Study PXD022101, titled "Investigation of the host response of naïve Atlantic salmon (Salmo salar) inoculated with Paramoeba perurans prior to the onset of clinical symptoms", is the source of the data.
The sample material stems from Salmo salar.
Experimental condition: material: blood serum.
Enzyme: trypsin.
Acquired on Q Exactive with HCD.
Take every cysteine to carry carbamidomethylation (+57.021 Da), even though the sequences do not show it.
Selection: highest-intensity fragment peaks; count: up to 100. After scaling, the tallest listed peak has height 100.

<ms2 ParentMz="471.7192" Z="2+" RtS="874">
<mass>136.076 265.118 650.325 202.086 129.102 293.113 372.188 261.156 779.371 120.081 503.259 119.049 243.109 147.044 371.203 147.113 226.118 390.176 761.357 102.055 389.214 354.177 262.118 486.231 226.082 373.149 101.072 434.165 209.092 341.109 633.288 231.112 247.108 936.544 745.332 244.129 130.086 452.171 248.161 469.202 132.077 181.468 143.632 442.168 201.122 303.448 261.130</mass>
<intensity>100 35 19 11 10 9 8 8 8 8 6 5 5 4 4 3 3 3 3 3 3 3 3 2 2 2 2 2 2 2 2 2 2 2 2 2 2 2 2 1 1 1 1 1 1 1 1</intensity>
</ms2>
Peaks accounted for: 147.113 -> y1, 261.156 -> y2, 389.214 -> y3, 503.259 -> y4, 650.325 -> y5, 779.371 -> y6, 293.113 -> b2, 129.102 -> y1-H2O, 130.086 -> y1-NH3, 244.129 -> y2-NH3, 371.203 -> y3-H2O, 372.188 -> y3-NH3, 486.231 -> y4-NH3, 761.357 -> y6-H2O, 265.118 -> a2, 243.109 -> internal NQ, 262.118 -> internal FN, 390.176 -> internal FNQ, 101.072 -> imm(Q), 102.055 -> imm(E), 120.081 -> imm(F), 136.076 -> imm(Y)
Potential peptides:
1) YEFNQNK	high, 99%
Modifications: none; Formula: C42H59N11O14; Calculated mass: 941.4243 Da; Error: -0.5 ppm; Matched intensity: 80%; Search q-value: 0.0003; Source protein: Apolipoprotein B-100 (apoba, A0A1S3SQ44); Residues: 1248-1254; Species: Salmo salar; Precursor neutral mass: 941.424 Da; Order not shown by the fragments: none